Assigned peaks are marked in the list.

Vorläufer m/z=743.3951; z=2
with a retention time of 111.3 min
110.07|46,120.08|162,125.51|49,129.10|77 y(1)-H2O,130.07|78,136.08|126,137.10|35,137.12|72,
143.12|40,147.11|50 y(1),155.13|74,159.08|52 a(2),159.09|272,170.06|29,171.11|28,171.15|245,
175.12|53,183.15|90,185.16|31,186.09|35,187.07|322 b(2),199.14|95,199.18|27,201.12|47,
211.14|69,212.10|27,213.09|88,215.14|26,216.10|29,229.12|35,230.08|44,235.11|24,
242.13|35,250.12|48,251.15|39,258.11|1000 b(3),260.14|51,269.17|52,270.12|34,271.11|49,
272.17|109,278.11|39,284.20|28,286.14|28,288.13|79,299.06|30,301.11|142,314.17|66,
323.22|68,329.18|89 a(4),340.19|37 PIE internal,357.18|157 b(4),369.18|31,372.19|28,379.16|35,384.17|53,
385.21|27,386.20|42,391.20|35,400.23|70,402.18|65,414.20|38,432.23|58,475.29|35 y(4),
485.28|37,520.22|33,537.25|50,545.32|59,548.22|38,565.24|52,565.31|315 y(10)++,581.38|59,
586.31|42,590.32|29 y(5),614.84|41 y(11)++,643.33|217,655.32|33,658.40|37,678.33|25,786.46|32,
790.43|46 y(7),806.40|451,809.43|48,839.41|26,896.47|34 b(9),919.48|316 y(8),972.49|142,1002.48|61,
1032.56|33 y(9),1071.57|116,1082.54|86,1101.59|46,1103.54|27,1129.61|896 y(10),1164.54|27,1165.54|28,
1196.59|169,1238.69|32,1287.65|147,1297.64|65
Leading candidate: DAAVPIESLDQLSK
Reliability: 99%
Competing matches: none
Modified residues: none
Molecular formula: C64H108N16O24
Theoretical neutral mass: 1484.7722 Da
Mass error: +2.3 ppm
Protein's organism: Drosophila melanogaster
Likely co-fragmented peptide: WTNYIYGWQPR/2 at m/z 742.36, with 175.12 y(1); 272.17 y(2); 288.13 b(2); 400.23 y(3); 402.18 b(3); 565.24 b(4); 586.31 y(4); 643.33 y(5); 678.33 b(5); 806.40 y(6); 1082.54 y(8); 1196.59 y(9); 1297.64 y(10)

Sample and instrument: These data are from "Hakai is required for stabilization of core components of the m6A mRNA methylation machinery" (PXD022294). The material is from Drosophila melanogaster. Recorded for this sample: strain: S2R+; material: cells; silac mix: Hakai knockdown (heavy) vs lacZ control knockdown (light), forward. Enzyme used for proteolysis: trypsin. For these measurements the instrument was Q Exactive Plus and fragmentation was done by HCD.